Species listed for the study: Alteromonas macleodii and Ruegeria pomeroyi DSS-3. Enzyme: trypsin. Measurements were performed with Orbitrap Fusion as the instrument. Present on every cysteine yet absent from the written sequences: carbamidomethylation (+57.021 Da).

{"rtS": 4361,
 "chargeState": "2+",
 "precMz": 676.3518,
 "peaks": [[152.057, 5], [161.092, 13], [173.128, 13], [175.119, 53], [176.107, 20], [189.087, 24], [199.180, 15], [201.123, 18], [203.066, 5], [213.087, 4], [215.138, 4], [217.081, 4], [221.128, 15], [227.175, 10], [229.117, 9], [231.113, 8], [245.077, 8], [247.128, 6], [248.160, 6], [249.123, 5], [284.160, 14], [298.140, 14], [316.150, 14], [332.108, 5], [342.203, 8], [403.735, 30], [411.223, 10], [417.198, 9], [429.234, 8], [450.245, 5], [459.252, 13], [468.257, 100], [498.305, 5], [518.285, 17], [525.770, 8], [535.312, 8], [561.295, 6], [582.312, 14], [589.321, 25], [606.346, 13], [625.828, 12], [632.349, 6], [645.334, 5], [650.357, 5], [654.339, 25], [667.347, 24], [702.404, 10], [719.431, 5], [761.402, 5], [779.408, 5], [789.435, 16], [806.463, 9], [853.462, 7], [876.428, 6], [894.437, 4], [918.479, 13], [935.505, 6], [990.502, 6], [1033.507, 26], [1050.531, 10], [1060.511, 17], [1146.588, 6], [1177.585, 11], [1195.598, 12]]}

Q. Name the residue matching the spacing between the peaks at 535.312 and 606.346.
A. Delta = 71.034; match: alanine (A) (residue mass 71.037).

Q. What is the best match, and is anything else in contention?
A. TSIDESIAGFRR
Estimated probability: 99%

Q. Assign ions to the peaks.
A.
175.119: y1
535.312: y4
606.346: y5
719.431: y6
806.463: y7
403.735: y7++
935.505: y8
468.257: y8++
1050.531: y9
525.770: y9++
582.312: y10++
625.828: y11++
189.087: b2
417.198: b4
1177.585: b11
518.285: y4-NH3
589.321: y5-NH3
702.404: y6-NH3
789.435: y7-NH3
918.479: y8-NH3
459.252: y8-H2O++
1033.507: y9-NH3
1146.588: y10-NH3
284.160: b3-H2O
161.092: a2
667.347: p-H2O++
173.128: int(SI-CO)
201.123: int(SI)
217.081: int(ES)
229.117: int(ID)
245.077: int(DE)
298.140: int(SID-H2O)
316.150: int(SID)
332.108: int(DES)

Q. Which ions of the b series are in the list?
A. b2, b4 and b11.